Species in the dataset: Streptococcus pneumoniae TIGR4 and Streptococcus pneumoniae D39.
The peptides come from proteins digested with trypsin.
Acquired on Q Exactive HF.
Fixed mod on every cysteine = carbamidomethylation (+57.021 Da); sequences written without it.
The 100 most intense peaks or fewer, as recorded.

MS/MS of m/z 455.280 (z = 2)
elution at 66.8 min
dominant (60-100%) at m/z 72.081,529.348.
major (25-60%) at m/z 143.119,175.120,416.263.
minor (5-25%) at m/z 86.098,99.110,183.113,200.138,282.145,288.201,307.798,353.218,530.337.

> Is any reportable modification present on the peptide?
Yes, as follows: cyclisation to pyroglutamate on the N-terminus.

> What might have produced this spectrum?
1. (pyro)-QVAVLQIR [very strong]

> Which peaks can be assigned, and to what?
y1 (175.120) | y2 (288.201) | y3 (416.263) | y4 (529.348) | b3 (282.145) | a2 (183.113) | V immonium (72.081) | L/I immonium (86.098)

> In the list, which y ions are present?
y1, y2, y3 and y4.

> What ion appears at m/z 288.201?
The ion y2 gives the peak at m/z 288.201; it corresponds to the last 2 residues (IR), charge 1+.

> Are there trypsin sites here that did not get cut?
No site was missed.

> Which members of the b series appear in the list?
b3.